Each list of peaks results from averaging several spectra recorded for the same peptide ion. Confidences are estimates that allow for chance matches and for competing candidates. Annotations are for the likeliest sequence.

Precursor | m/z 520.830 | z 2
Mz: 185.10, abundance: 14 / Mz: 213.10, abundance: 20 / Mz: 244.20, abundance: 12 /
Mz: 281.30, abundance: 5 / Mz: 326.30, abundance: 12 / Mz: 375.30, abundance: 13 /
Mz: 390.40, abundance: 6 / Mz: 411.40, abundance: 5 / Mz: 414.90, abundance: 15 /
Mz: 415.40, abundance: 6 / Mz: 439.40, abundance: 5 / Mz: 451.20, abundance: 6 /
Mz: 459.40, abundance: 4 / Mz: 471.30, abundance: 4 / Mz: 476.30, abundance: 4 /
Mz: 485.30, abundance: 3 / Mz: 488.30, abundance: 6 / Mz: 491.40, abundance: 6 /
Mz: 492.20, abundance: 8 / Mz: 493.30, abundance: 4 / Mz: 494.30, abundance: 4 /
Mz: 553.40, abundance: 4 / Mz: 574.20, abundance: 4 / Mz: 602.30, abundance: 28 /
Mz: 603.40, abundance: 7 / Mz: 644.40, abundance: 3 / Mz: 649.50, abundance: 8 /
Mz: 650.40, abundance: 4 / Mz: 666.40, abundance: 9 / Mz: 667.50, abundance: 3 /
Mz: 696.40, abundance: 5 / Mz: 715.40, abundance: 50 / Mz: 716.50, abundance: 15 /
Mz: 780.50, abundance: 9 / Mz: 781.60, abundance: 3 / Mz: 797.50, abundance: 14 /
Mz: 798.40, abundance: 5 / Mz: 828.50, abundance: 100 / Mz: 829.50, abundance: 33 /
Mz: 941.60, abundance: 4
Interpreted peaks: y2 244.20, y3 375.30, y4 488.30, y5 602.30, y6 715.40, y7 828.50, y7^2 414.90, y8 941.60, b2 213.10, b3 326.30, b4 439.40, b5 553.40, b6 666.40, b7 797.50, b6-17 649.50, b7-17 780.50, a2 185.10, a4 411.40, y5 M+1 603.40, b6-17 M+1 650.40, b6 M+1 667.50, y6 M+1 716.50, b7-17 M+1 781.60, b7 M+1 798.40, y7 M+1 829.50
Peptide call: VLILNLMPK
Chance of being right: 0.99
Next best: none found
Elemental formula: C49H89N11O11S | Source protein: Homoserine O-succinyltransferase (metAS, P07623) | Protein positions: 38-46

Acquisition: Biological source: Escherichia coli. Fragmentation by CID. Fragments were measured at unit resolution, so match them within 0.5 m/z.